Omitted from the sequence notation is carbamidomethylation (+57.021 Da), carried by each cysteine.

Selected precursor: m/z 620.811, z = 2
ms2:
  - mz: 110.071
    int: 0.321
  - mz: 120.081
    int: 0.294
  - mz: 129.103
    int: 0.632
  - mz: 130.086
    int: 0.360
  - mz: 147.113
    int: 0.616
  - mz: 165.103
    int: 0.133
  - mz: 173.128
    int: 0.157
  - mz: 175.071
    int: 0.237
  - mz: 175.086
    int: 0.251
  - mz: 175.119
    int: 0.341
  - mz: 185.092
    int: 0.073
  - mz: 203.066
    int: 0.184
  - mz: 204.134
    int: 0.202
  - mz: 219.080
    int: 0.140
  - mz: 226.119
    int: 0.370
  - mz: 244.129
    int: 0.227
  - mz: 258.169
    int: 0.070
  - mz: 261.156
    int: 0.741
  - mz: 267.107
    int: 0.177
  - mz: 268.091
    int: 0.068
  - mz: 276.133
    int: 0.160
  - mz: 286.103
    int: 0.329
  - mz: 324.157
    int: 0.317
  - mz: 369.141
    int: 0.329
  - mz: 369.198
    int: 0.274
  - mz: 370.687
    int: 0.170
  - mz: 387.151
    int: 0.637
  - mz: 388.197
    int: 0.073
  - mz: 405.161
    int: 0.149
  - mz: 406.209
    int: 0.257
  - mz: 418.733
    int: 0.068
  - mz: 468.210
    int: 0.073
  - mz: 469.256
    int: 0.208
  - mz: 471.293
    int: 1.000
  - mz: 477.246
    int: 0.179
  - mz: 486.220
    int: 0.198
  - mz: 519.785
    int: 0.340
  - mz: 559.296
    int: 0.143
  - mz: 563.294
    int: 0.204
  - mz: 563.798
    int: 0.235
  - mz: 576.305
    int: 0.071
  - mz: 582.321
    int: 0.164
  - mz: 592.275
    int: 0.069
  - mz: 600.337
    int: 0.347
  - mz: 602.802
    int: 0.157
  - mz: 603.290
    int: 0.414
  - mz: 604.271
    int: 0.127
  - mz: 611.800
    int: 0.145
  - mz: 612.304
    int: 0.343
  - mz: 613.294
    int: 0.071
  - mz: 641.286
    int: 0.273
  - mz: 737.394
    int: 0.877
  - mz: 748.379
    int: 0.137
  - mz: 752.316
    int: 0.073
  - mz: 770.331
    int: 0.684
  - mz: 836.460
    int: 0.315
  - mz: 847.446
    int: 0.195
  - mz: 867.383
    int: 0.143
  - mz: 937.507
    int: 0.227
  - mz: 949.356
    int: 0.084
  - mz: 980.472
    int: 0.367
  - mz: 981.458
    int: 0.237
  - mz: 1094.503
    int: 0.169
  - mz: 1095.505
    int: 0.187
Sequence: DSTTVHEPINK [0.99]
Molecular formula: C52H85N15O20 | Theoretical neutral mass: 1239.6095 Da | Backbone bonds with an ion: 10 of 10 | Protein: Glutamyl-tRNA(Gln) amidotransferase subunit A, mitochondrial (QRSL1, Q9H0R6) | Protein positions: 254-264 | Species: Homo sapiens | Neutral mass: 1239.607 Da
Matched peaks:
  110.071 Imm-H
  129.103 y(1)-H2O
  130.086 y(1)-NH3
  147.113 y(1)
  175.071 a(2)
  203.066 b(2)
  244.129 y(2)-NH3
  261.156 y(2)
  267.107 int(HE)
  286.103 b(3)-H2O
  369.198 y(6)^2
  387.151 b(4)-H2O
  405.161 b(4)
  418.733 y(7)^2
  469.256 y(8)^2
  471.293 y(4)
  477.246 int(HEPI)
  486.220 b(5)-H2O
  519.785 y(9)^2
  563.294 y(10)^2
  563.798 y(10)^2 M+1
  582.321 y(5)-H2O
  600.337 y(5)
  611.800 p-H2O^2
  612.304 p-NH3^2
  613.294 a(6)
  641.286 b(6)
  737.394 y(6)
  752.316 b(7)-H2O
  770.331 b(7)
  836.460 y(7)
  867.383 b(8)
  937.507 y(8)
  980.472 b(9)
  1094.503 b(10)
  1095.505 b(10) M+1

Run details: The specimen is from Homo sapiens. The sample: method: Q Exactive, LC-MS/MS. Protease: trypsin. The peptide ions were fragmented by HCD.